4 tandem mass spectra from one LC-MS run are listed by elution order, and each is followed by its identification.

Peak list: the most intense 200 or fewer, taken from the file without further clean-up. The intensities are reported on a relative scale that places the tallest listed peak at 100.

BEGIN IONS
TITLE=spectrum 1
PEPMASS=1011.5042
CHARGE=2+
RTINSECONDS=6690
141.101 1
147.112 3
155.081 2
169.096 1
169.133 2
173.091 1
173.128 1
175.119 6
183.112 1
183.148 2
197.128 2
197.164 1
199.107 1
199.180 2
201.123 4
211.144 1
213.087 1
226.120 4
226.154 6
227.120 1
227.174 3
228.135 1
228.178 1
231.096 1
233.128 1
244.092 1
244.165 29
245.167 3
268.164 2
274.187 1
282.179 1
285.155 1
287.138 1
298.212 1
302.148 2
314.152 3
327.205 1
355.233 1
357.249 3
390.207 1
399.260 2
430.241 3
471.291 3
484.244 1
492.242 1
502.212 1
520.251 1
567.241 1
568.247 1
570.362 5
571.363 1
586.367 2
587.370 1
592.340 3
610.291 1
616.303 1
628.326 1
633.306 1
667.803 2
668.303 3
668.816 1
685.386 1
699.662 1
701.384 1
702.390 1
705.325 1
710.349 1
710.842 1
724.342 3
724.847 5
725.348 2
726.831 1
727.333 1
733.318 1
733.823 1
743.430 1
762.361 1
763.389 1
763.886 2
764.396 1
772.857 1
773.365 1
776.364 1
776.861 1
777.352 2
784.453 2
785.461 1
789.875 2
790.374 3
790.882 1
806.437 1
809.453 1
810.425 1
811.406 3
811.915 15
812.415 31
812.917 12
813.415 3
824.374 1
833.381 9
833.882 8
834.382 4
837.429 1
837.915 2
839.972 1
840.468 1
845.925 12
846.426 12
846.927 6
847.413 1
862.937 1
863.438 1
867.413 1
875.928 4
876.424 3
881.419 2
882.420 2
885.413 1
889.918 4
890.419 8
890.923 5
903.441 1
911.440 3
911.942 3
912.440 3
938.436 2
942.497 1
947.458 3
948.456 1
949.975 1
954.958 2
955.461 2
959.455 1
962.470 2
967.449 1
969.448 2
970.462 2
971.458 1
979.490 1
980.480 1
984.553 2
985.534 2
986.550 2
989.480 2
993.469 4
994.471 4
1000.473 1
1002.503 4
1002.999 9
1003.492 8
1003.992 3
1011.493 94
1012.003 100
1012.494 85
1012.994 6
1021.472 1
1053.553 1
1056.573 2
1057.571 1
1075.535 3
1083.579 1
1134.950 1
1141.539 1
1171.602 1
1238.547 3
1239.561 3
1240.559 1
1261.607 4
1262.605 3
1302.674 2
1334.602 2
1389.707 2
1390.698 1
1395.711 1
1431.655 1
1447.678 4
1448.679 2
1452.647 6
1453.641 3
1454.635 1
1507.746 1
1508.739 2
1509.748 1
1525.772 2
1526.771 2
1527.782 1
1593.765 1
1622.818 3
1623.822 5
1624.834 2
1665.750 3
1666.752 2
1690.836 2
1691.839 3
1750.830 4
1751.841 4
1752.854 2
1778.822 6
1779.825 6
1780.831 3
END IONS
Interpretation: ISMPGFKGEGPDVDVNLPK with a sodium ion in place of a proton (+21.982 Da) (unlocalised)
Confidence: 90%
Observed mass: 2020.994 Da
Peaks accounted for: y1 = 147.112; y2 = 244.165; y3 = 357.249; y4 = 471.291; y5 = 570.362; y6 = 685.386; y7 = 784.453; y10 = 1075.535; y12 = 1261.607; y13 = 1389.707; y15 = 1593.765; y16 = 1690.836; y16++ = 845.925; y17++ = 911.440; y18++ = 954.958; b2 = 201.123; b6 = 633.306; b9 = 947.458; b12 = 1238.547; b14 = 1452.647; b14++ = 726.831; b15++ = 776.364; b16 = 1665.750; b16++ = 833.381; b17 = 1778.822; b17++ = 889.918; b18++ = 938.436; y2-H2O = 226.154; y8-H2O = 903.441; b2-H2O = 183.112; b3-H2O = 314.152; b16-H2O++ = 824.374; b17-NH3++ = 881.419; a2 = 173.128; a17 = 1750.830; prec-H2O++ = 1002.503; prec++ = 1011.493; GEG internal = 244.092; PGF internal = 302.148; PGFK internal = 430.241; PGFKGE internal = 616.303; y2 iso1 = 245.167; y5 iso1 = 571.363; b14++ iso1 = 727.333; b15++ iso1 = 776.861; y7 iso1 = 785.461; b16++ iso1 = 833.882; b16++ iso2 = 834.382; y16++ iso1 = 846.426; y16++ iso2 = 846.927; b17++ iso1 = 890.419; b17++ iso2 = 890.923; y17++ iso1 = 911.942; y17++ iso2 = 912.440; b9 iso1 = 948.456; y18++ iso1 = 955.461; prec-H2O++ iso1 = 1002.999; prec++ iso1 = 1012.003; y12 iso1 = 1262.605; b14 iso1 = 1453.641; b14 iso2 = 1454.635; b16 iso1 = 1666.752; y16 iso1 = 1691.839; a17 iso1 = 1751.841; a17 iso2 = 1752.854; b17 iso1 = 1779.825; b17 iso2 = 1780.831

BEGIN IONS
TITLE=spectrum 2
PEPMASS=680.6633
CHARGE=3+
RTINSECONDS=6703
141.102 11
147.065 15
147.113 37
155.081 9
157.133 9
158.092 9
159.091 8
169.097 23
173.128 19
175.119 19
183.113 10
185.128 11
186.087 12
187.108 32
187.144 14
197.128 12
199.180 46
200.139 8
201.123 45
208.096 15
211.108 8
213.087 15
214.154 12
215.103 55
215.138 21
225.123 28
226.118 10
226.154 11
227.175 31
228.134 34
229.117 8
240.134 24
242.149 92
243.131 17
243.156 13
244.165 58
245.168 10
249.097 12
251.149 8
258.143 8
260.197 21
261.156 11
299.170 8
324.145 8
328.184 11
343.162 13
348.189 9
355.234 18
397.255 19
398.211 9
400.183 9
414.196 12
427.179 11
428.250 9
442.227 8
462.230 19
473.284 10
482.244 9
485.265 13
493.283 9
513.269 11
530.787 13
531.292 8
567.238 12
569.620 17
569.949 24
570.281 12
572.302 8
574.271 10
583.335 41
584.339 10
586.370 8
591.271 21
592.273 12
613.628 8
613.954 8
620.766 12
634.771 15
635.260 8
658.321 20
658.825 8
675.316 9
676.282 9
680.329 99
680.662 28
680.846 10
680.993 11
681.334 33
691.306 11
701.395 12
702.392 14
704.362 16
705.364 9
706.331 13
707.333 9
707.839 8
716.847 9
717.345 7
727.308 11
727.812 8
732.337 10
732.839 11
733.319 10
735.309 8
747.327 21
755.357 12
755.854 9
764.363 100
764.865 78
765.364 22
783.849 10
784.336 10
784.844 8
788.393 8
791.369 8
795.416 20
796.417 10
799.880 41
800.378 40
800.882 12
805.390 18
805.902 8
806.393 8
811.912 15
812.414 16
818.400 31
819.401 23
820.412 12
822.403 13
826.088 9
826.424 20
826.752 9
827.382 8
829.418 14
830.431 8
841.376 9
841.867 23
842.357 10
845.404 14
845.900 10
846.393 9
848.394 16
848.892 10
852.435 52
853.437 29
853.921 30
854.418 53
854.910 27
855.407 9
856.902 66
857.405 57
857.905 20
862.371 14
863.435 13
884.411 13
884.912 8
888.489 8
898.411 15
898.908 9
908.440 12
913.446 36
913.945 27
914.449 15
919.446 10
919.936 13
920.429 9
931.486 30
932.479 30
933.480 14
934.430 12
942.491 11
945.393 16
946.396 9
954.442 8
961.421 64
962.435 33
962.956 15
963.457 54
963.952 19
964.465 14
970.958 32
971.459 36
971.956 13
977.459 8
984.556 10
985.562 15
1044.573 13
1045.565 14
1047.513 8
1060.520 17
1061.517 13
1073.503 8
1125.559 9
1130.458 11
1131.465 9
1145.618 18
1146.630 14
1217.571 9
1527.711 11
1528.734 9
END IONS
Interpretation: VDINAPDVDVQGPDWHLK, carrying a sodium ion in place of a proton (+21.982 Da) at an undetermined site
Confidence: 90%
Observed mass: 2038.968 Da
Peaks accounted for: y1 = 147.113; y2 = 260.197; y3 = 397.255; y4 = 583.335; y6 = 795.416; y6++ = 398.211; y7 = 852.435; y11++ = 658.321; y13 = 1527.711; y13++ = 764.363; y14++ = 799.880; y15++ = 856.902; y16++ = 913.446; y17++ = 970.958; b2 = 215.103; b3 = 328.184; b4 = 442.227; b5 = 513.269; b9 = 961.421; y13-H2O++ = 755.357; y14-NH3++ = 791.369; y15-NH3++ = 848.394; a2 = 187.108; prec+++ = 680.662; INA internal = 299.170; DIN internal = 343.162; DINA internal = 414.196; Imm-W = 159.091; y4 iso1 = 584.339; y11++ iso1 = 658.825; prec+++ iso1 = 680.993; y13-H2O++ iso1 = 755.854; y13++ iso1 = 764.865; y13++ iso2 = 765.364; y6 iso1 = 796.417; y14++ iso1 = 800.378; y14++ iso2 = 800.882; y15-NH3++ iso1 = 848.892; y7 iso1 = 853.437; y15++ iso1 = 857.405; y15++ iso2 = 857.905; y16++ iso1 = 913.945; y16++ iso2 = 914.449; y17++ iso1 = 971.459; y17++ iso2 = 971.956

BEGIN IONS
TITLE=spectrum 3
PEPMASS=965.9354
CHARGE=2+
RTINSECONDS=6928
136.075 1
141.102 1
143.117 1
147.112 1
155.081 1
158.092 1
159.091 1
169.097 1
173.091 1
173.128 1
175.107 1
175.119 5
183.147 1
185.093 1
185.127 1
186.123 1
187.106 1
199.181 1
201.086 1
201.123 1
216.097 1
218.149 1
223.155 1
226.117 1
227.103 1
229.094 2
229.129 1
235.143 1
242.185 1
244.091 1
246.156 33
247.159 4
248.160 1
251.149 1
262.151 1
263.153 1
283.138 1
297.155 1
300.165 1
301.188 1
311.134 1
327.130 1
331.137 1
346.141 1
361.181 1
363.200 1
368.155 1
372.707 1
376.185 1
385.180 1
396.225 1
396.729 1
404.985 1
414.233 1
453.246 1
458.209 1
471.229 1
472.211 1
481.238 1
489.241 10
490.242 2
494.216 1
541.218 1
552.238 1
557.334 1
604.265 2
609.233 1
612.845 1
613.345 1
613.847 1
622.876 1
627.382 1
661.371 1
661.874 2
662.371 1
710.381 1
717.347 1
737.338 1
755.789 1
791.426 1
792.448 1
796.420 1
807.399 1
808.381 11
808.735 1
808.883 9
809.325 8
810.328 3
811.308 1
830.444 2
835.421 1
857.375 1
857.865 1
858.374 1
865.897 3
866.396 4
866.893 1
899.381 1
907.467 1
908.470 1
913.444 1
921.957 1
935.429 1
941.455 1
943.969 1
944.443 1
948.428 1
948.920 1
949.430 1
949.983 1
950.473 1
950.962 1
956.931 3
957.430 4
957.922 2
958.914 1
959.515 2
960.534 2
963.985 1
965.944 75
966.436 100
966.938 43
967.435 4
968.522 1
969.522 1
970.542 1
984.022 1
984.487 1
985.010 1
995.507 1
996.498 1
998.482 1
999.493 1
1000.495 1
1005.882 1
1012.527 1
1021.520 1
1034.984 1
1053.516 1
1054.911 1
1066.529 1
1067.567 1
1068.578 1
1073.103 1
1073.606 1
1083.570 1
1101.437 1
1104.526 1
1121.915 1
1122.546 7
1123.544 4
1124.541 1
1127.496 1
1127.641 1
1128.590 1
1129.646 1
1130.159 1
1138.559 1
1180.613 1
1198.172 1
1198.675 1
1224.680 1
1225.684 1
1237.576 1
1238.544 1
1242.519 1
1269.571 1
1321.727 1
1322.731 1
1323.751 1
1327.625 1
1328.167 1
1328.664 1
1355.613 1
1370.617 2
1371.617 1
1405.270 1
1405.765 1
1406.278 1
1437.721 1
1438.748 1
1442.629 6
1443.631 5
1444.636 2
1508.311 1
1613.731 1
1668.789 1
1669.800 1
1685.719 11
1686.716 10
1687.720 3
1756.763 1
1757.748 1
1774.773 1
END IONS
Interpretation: AEDGSVIDYELIDQDAR with a sodium ion in place of a proton (+21.982 Da); the site is not settled
Confidence: 90%
Observed mass: 1929.856 Da
Peaks accounted for: y1 = 175.119; y2 = 246.156; y3 = 361.181; y4 = 489.241; y5 = 604.265; y6 = 717.347; y7 = 830.444; y9 = 1122.546; y10 = 1237.576; y15++ = 865.897; b2 = 201.086; b8 = 809.325; b10 = 1101.437; b12 = 1327.625; b13 = 1442.629; b15 = 1685.719; b16 = 1756.763; y1-NH3 = 158.092; y2-NH3 = 229.129; y4-H2O = 471.229; y4-NH3 = 472.211; y8-H2O = 941.455; y9-H2O = 1104.526; y15-NH3++ = 857.375; a2 = 173.091; prec-H2O++ = 956.931; prec-NH3++ = 957.430; SV-H2O internal = 169.097; SV internal = 187.106; DQ-CO internal = 216.097; DQ internal = 244.091; Imm-Y = 136.075; y2 iso1 = 247.159; y2 iso2 = 248.160; y4 iso1 = 490.242; b8 iso1 = 810.328; y15++ iso1 = 866.396; y15++ iso2 = 866.893; y9 iso1 = 1123.544; y9 iso2 = 1124.541; b13 iso1 = 1443.631; b13 iso2 = 1444.636; b15 iso1 = 1686.716; b15 iso2 = 1687.720

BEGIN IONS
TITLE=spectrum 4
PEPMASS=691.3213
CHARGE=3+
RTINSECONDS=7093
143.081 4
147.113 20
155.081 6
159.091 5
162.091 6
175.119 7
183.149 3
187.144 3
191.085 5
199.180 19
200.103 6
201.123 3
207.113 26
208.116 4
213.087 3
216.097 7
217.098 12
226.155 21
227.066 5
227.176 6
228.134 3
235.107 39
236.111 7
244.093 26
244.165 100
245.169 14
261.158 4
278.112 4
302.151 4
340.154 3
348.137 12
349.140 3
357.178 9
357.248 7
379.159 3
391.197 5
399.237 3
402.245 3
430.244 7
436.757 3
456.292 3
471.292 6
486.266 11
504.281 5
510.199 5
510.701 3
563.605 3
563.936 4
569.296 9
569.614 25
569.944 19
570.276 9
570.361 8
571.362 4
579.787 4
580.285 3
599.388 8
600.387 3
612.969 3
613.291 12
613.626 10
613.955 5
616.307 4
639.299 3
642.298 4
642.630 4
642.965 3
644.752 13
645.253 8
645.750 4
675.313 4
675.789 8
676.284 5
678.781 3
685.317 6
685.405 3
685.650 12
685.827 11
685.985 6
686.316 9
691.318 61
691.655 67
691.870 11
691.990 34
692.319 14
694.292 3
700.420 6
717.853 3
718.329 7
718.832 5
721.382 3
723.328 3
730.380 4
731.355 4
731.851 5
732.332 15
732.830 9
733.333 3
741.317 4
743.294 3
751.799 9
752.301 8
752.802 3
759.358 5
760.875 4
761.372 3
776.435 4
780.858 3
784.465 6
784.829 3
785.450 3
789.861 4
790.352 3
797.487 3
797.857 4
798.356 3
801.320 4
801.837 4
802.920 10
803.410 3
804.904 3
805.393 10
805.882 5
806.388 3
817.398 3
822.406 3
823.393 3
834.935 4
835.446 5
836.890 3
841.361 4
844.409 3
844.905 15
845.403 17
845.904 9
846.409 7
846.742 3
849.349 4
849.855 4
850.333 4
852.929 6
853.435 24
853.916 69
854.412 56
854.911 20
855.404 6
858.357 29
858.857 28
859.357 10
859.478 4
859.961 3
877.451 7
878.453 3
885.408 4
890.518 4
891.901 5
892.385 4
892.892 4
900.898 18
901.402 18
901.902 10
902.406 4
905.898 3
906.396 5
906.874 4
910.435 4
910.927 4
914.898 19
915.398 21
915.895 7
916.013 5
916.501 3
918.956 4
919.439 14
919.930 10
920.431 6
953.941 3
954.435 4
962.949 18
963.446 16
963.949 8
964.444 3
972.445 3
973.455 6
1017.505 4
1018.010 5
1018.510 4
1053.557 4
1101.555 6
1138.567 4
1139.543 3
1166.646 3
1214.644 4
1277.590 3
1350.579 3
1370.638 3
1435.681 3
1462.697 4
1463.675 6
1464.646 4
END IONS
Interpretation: FSMPGFKGEGPDVDVNLPK with a calcium ion in place of two protons (+37.947 Da) (unlocalised)
Confidence: 90%
Observed mass: 2070.942 Da
Peaks accounted for: y1 = 147.113; y2 = 244.165; y3 = 357.248; y4 = 471.292; y5 = 570.361; y10 = 1053.557; y17+++ = 613.291; y18++ = 962.949; y18+++ = 642.298; b2 = 235.107; b9++ = 510.199; b12++ = 644.752; b13++ = 694.292; b14++ = 751.799; b16++ = 858.357; b17++ = 914.898; y2-H2O = 226.155; y16-H2O++ = 844.905; y18-H2O++ = 953.941; b2-H2O = 217.098; b3-H2O = 348.137; b14-NH3++ = 743.294; b16-H2O++ = 849.349; b17-H2O++ = 905.898; a2 = 207.113; prec-H2O+++ = 685.317; prec-NH3+++ = 685.650; prec+++ = 691.318; PG internal = 155.081; PD internal = 213.087; NL internal = 228.134; PGF internal = 302.151; PGFK internal = 430.244; a2 iso1 = 208.116; b2 iso1 = 236.111; y2 iso1 = 245.169; b3-H2O iso1 = 349.140; b9++ iso1 = 510.701; y5 iso1 = 571.362; y17+++ iso1 = 613.626; y17+++ iso2 = 613.955; y18+++ iso1 = 642.630; y18+++ iso2 = 642.965; b12++ iso1 = 645.253; b12++ iso2 = 645.750; prec-NH3+++ iso1 = 685.985; prec-NH3+++ iso2 = 686.316; prec+++ iso1 = 691.655; prec+++ iso2 = 691.990; prec+++ iso3 = 692.319; b14++ iso1 = 752.301; b14++ iso2 = 752.802; y16-H2O++ iso1 = 845.403; y16-H2O++ iso2 = 845.904; y16-H2O++ iso3 = 846.409; b16-H2O++ iso1 = 849.855; b16++ iso1 = 858.857; b16++ iso2 = 859.357; b17-H2O++ iso1 = 906.396; b17++ iso1 = 915.398; b17++ iso2 = 915.895; y18-H2O++ iso1 = 954.435; y18++ iso1 = 963.446; y18++ iso2 = 963.949; y18++ iso3 = 964.444

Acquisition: The study's record names Homo sapiens and Mus musculus. Digestion enzyme: trypsin. These spectra were measured on Q Exactive.